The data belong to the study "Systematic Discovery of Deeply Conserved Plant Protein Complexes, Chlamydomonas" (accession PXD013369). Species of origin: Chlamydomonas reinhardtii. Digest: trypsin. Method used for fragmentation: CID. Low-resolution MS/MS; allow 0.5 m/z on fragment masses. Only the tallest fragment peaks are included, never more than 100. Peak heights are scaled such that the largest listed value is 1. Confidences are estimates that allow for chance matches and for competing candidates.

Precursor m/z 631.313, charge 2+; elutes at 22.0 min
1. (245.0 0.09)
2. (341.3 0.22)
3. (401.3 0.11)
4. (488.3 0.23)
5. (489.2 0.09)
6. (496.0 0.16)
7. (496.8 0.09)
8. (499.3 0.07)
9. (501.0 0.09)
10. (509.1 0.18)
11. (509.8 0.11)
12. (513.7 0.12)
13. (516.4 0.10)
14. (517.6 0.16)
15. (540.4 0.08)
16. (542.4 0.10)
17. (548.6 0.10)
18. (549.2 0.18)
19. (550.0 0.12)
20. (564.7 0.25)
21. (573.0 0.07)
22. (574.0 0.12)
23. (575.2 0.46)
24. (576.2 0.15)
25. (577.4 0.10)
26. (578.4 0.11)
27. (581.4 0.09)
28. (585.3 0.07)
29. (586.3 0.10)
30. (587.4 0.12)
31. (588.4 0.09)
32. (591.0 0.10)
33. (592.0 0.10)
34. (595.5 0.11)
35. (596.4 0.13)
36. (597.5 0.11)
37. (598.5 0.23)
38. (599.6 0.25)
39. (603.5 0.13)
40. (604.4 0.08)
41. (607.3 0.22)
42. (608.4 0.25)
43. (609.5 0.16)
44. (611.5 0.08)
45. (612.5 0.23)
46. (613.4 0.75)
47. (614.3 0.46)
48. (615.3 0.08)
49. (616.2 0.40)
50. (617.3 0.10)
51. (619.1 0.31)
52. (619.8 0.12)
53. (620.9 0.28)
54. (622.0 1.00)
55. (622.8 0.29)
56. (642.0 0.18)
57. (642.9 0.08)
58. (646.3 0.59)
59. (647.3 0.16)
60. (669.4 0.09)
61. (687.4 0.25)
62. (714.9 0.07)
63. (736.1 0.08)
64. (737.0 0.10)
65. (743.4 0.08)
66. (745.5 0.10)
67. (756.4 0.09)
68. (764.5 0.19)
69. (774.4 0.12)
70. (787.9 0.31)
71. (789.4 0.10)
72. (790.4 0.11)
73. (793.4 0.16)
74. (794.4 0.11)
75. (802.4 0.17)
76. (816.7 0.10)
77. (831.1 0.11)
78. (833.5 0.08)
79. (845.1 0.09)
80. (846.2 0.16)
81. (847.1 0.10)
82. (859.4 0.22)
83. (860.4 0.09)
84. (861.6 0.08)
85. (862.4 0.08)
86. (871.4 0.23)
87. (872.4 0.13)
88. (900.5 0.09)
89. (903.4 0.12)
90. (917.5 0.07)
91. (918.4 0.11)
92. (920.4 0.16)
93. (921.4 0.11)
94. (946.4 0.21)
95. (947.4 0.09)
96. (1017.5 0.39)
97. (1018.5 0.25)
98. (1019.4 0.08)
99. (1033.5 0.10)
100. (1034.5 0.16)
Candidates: {"IMASGGVASPTDR": 0.99}
Modifications: none
Molecular formula: C51H88N16O19S
Share of listed intensity explained: 34%
Bonds covered: 9 of 12
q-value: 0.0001
Species: Chlamydomonas reinhardtii
Precursor neutral mass: 1260.611 Da
Order taken from the database: I1-M2, T11-R13
Annotated peaks:
622.0  prec-18^2
646.3  y6
575.2  y5
616.2  b7
1017.5  y11
1018.5  y11 isotope
687.4  b8
488.3  y4
871.4  b10
859.4  y9
946.4  y10
802.4  y8
647.3  y6 isotope
576.2  y5 isotope
872.4  b10 isotope
774.4  b9
617.3  b7 isotope
745.5  y7
860.4  y9 isotope
756.4  b9-18
947.4  y10 isotope
489.2  y4 isotope
245.0  b2
499.3  b6-18